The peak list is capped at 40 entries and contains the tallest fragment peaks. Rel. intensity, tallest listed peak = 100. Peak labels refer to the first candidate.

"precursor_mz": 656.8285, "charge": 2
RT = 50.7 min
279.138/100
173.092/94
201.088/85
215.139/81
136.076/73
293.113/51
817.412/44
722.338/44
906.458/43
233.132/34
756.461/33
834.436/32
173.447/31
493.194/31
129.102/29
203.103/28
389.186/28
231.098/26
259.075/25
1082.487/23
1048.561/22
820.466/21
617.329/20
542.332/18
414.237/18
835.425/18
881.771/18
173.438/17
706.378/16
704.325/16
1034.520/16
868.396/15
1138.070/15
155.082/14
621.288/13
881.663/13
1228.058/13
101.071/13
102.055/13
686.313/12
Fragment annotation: 101.071 immonium Q, 102.055 immonium E, 136.076 immonium Y, 173.092 a2, 201.088 b2, 215.139 y2-CH4SO, 279.138 y2, 293.113 internal EY, 389.186 y3-H2O, 414.237 y4-CH4SO, 493.194 b4, 621.288 b5, 704.325 b6-H2O, 722.338 b6, 756.461 y7-CH4SO, 817.412 b7-H2O, 820.466 y7, 835.425 b7, 906.458 b8, 1034.520 b9
First choice: AEYEKTIAQM(ox)I 0.99
Modifications: oxidation on M10
Error: +3.3 ppm
Share of listed intensity explained: 66%
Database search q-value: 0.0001
Observed mass: 1311.642 Da

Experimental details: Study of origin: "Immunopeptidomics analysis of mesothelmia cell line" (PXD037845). Sample source (organism): Homo sapiens. The peptides were analyzed without enzymatic digestion. Spectrometer: Orbitrap Fusion.